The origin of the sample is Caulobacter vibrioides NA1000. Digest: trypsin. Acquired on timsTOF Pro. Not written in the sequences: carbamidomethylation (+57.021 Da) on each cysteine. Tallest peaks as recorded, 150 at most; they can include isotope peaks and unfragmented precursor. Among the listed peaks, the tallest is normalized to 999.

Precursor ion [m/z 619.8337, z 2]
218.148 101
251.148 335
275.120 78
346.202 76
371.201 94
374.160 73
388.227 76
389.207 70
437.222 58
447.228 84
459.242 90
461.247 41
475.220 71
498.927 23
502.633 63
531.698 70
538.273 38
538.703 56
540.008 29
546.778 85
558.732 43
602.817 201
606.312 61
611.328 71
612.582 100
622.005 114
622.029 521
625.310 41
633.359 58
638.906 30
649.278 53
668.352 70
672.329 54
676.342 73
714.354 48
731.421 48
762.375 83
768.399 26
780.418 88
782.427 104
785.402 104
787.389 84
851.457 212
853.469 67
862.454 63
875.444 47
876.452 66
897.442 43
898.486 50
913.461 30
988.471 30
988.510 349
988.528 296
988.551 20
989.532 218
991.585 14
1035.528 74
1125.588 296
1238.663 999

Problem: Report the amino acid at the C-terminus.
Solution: That is lysine (K).

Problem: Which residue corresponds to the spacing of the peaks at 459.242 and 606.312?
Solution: The spacing of 147.070 matches phenylalanine (F), whose residue mass is 147.068.

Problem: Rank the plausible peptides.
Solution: LHHAFSSIAAGK [99%]

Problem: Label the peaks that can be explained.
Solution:
m/z 251.148: b2
m/z 346.202: y4
m/z 447.228: b8^2
m/z 459.242: b4
m/z 546.778: b11^2
m/z 606.312: b5
m/z 611.328: p-NH3^2
m/z 633.359: y7
m/z 762.375: b7-H2O
m/z 780.418: y8
m/z 851.457: y9
m/z 875.444: b8-H2O
m/z 988.528: y10
m/z 989.532: y10 isotope
m/z 1035.528: b10
m/z 1125.588: y11

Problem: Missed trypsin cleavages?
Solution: No missed cleavages.